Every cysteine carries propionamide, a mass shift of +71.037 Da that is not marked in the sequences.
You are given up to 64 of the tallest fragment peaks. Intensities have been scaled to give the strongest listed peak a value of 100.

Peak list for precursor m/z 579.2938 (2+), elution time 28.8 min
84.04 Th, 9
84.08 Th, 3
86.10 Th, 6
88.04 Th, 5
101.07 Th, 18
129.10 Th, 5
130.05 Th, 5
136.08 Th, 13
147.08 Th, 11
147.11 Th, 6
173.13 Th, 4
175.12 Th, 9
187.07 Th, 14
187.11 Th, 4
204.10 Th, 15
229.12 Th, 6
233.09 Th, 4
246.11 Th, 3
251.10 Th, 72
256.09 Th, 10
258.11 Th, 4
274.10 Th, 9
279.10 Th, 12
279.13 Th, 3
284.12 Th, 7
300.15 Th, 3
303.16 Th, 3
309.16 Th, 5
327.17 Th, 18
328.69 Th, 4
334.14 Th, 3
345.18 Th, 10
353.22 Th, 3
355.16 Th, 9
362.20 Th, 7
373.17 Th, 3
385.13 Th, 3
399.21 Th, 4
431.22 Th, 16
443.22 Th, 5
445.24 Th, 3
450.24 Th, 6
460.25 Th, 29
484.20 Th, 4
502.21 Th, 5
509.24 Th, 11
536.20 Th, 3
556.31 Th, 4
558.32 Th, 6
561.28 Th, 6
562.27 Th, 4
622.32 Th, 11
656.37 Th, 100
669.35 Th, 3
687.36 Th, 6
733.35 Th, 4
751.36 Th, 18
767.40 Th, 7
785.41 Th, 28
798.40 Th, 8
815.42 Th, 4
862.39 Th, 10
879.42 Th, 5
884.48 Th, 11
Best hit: AN[Deamidated]SVEPVPSTR
Estimated confidence: 99%
Modifications: deamidation on N2
Molecular formula: C48H80N14O19
Share of listed intensity explained: 41%
Bond coverage: 6 of 10
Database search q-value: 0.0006
Measured neutral mass: 1156.573 Da
Order not fixed by the main ion series: A1-N2, P6-V7, P8-T10
Matched peaks: 175.12 -> y(1) +R; 460.25 -> y(4) +PST; 656.37 -> y(6) +PV; 328.69 -> y(6)^2+; 785.41 -> y(7) +E; 884.48 -> y(8) +V; 187.07 -> b(2) +AN[Deamidated]; 274.10 -> b(3) +S; 373.17 -> b(4) +V; 502.21 -> b(5) +E; 443.22 -> y(4)-NH3; 767.40 -> y(7)-H2O; 256.09 -> b(3)-H2O; 355.16 -> b(4)-H2O; 484.20 -> b(5)-H2O; 246.11 -> a(3); 345.18 -> a(4); 84.04 -> Imm-E-H2O

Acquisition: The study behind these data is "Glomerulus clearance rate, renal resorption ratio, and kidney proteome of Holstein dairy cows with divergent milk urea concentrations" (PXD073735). Source organism: Bos taurus. Sample conditions: strain: German Holstein; material: kidney cortex and medulla; medium: total mixed ration, 15% crude protein. Enzyme used for proteolysis: trypsin. MS/MS acquired on Q Exactive HF.